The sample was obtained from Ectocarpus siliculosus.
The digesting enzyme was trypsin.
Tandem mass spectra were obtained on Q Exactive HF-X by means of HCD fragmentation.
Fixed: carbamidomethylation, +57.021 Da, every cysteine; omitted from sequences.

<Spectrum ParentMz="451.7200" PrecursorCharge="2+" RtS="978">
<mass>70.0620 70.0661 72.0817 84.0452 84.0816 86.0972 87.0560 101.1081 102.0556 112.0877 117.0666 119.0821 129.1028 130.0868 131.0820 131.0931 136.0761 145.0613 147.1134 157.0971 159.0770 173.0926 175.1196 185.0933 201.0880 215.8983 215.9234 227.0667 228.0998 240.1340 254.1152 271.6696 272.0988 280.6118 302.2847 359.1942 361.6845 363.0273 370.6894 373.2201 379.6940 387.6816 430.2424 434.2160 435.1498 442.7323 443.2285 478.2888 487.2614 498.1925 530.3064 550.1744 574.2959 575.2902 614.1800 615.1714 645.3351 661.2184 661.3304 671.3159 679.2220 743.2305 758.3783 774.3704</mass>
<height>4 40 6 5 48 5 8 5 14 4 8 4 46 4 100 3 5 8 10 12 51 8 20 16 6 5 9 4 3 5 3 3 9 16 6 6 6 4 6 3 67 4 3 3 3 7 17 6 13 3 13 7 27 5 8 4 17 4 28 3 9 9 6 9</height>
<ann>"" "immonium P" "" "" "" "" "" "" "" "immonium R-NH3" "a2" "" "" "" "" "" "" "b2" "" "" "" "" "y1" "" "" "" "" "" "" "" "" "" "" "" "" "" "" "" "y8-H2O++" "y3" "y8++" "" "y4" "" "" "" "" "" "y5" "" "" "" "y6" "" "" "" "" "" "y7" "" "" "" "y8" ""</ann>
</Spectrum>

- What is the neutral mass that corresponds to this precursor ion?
  901.425 Da, calculated as (m/z − 1.00728) × 2.

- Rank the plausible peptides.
  GSPSSGGPTR
ID confidence: high

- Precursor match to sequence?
  The calculated value is m/z 451.7200, and the resulting error is +0.1 ppm.